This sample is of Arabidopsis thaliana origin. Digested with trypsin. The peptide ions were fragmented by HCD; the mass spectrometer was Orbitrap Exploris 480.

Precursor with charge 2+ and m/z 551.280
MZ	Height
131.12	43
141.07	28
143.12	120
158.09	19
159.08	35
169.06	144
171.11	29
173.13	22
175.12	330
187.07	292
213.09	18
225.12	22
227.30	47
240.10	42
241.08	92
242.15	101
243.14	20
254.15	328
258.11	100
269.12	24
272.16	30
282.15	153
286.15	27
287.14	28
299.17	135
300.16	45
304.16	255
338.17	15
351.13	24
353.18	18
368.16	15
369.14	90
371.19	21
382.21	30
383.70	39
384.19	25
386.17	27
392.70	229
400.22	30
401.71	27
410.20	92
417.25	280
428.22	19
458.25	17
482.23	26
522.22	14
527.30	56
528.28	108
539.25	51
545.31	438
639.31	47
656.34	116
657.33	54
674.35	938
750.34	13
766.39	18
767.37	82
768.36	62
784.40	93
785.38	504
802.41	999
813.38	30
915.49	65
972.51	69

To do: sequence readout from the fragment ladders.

Precursor at m/z 551.280 and 2+, hence neutral mass 1100.545 Da.

Reading the y ions from the C-terminus, with water plus a proton (19.018) as the start:
y1 175.12: +156.10 = R
y2 304.16: +129.04 = E
y3 417.25: +113.09 = L/I
y4 545.31: +128.06 = Q
y5 674.35: +129.04 = E
y6 802.41: +128.06 = Q
y7 915.49: +113.08 = L/I
y8 972.51: +57.02 = G
MH+ minus the last y ion: 129.04 = E

Beginning at a proton (1.007), read the b ions from the N-terminus:
b? 187.07: +186.06 = a gap (could be W, or A + D, or E + G, in either order)
b? 300.16: +113.09 = L/I
b? 428.22: +128.06 = Q

Assigned peptide EGIQEQLER, theoretical mass 1100.546 Da. Caveat: nothing in these steps tells L from I.

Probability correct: 99%
Fragment matches: 175.12 -> y1 | 304.16 -> y2 | 417.25 -> y3 | 545.31 -> y4 | 674.35 -> y5 | 802.41 -> y6 | 401.71 -> y6^2 | 915.49 -> y7 | 458.25 -> y7^2 | 972.51 -> y8 | 187.07 -> b2 | 300.16 -> b3 | 428.22 -> b4 | 158.09 -> y1-17 | 286.15 -> y2-18 | 287.14 -> y2-17 | 400.22 -> y3-17 | 527.30 -> y4-18 | 528.28 -> y4-17 | 656.34 -> y5-18 | 657.33 -> y5-17 | 784.40 -> y6-18 | 785.38 -> y6-17 | 392.70 -> y6-18^2 | 169.06 -> b2-18 | 282.15 -> b3-18 | 410.20 -> b4-18 | 539.25 -> b5-18 | 159.08 -> a2 | 272.16 -> a3 | 143.12 -> internal GI-28 | 171.11 -> internal GI | 225.12 -> internal LE-18 | 240.10 -> internal QE-18 | 242.15 -> internal IQ | 243.14 -> internal LE | 258.11 -> internal QE | 299.17 -> internal GIQ | 353.18 -> internal IQE-18 | 368.16 -> internal QEQ-18 | 371.19 -> internal IQE | 386.17 -> internal QEQ